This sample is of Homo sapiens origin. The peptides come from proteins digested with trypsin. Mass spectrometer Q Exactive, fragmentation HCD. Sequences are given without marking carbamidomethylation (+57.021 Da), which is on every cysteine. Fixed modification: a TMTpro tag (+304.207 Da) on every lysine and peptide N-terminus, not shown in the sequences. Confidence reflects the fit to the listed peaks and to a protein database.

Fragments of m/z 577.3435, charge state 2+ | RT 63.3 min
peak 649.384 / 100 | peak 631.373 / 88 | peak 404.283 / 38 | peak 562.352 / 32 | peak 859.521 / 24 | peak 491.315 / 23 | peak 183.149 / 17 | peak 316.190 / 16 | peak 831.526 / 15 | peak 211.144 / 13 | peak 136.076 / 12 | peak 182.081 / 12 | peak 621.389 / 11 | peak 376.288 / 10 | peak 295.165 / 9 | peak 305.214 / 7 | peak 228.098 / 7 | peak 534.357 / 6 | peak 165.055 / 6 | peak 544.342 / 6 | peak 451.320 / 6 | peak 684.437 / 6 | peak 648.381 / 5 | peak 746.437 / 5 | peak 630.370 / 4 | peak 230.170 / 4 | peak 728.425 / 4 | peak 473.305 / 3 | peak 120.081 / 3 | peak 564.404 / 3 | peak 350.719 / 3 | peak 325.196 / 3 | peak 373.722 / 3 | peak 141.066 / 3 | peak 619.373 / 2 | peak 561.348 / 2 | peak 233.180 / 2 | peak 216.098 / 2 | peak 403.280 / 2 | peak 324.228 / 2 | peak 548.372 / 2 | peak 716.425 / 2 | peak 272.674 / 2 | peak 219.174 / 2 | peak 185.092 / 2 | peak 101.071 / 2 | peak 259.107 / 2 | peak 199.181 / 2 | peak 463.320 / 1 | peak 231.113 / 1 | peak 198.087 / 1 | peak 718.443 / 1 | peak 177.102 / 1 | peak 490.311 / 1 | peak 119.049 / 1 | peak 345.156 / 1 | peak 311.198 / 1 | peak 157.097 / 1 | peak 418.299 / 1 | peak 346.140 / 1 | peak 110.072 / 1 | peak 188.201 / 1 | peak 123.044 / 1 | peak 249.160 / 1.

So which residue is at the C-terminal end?
Tyrosine (Y)

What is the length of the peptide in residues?
8 residues long.

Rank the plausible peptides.
VSASPLLY - 0.99

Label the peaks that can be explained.
m/z 182.081: y1
m/z 295.165: y2
m/z 404.283: b1
m/z 491.315: b2
m/z 562.352: b3
m/z 649.384: b4
m/z 746.437: b5
m/z 859.521: b6
m/z 473.305: b2-18
m/z 544.342: b3-18
m/z 631.373: b4-18
m/z 728.425: b5-18
m/z 376.288: a1
m/z 463.320: a2
m/z 534.357: a3
m/z 621.389: a4
m/z 718.443: a5
m/z 831.526: a6
m/z 157.097: internal SP-28
m/z 183.149: internal PL-28
m/z 185.092: internal SP
m/z 211.144: internal PL
m/z 324.228: internal PLL
m/z 136.076: Imm-Y
m/z 305.214: intact tag

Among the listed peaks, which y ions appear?
y1 and y2.

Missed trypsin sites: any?
No, none.

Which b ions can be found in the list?
b1, b2, b3, b4, b5 and b6.